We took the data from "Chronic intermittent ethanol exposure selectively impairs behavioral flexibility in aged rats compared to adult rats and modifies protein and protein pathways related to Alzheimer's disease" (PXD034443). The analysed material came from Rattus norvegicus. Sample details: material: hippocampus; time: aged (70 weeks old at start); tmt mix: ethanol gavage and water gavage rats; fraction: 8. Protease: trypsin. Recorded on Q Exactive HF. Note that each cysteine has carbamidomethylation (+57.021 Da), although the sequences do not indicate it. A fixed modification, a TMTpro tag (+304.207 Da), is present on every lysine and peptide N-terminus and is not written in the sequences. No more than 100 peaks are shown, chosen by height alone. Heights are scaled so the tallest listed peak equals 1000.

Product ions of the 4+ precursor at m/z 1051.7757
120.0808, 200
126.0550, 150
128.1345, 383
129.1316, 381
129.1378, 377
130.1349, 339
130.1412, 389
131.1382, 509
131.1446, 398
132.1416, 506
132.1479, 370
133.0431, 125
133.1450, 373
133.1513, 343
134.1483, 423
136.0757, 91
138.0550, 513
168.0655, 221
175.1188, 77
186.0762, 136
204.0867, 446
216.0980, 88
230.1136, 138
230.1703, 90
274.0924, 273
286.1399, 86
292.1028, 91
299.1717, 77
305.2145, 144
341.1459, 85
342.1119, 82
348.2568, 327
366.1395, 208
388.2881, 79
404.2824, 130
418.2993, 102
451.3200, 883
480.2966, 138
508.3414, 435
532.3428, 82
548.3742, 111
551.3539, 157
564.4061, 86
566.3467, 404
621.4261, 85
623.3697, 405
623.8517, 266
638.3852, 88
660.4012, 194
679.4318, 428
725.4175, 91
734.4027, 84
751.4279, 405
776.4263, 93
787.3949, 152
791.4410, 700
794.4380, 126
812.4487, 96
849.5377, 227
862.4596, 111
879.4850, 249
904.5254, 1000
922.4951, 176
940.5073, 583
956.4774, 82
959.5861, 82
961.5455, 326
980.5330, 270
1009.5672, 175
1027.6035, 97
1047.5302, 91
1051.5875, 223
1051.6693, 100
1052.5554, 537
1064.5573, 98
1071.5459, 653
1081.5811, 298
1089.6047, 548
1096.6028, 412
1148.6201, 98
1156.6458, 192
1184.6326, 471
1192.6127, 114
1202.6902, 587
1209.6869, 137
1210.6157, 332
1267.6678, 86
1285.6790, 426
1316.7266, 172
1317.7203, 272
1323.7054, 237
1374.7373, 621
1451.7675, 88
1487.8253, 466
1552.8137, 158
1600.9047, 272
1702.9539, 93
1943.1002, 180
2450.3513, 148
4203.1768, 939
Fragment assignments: immonium F 120.08 | tag reporter 128.13 | tag reporter 129.13 | tag reporter 129.14 | tag reporter 130.13 | tag reporter 130.14 | tag reporter 131.14 | tag reporter 131.14 | tag reporter 132.14 | tag reporter 132.15 | immonium C(cam) 133.04 | tag reporter 133.15 | tag reporter 133.15 | tag reporter 134.15 | internal VDA 286.14 | cleaved tag 305.21 | y1+ 451.32 | b2+ 551.35 | y2+ 566.35 | b3+ 638.39 | y3+ 679.43 | b4+ 725.42 | b5-H2O+ 794.44 | b5+ 812.45 | y5+ 849.54 | b6-H2O+ 922.50 | b6+ 940.51 | y6+ 1009.57 | precursor-NH3++++ 1047.53 | b7+ 1071.55 | y7+ 1096.60 | y18++ 1148.62 | b8+ 1184.63 | y8+ 1209.69 | b9-H2O+ 1267.67 | b9+ 1285.68
ID: FVSSSQMLTSCSECPTLFVDAETLLSCGLLDK (confidence 98%)
Mods: only the fixed ones; Theoretical neutral mass: 4203.0745 Da; Error: -0.2 ppm; Cleavages seen: 16 of 31; Species: Rattus norvegicus; Precursor neutral mass: 4203.074 Da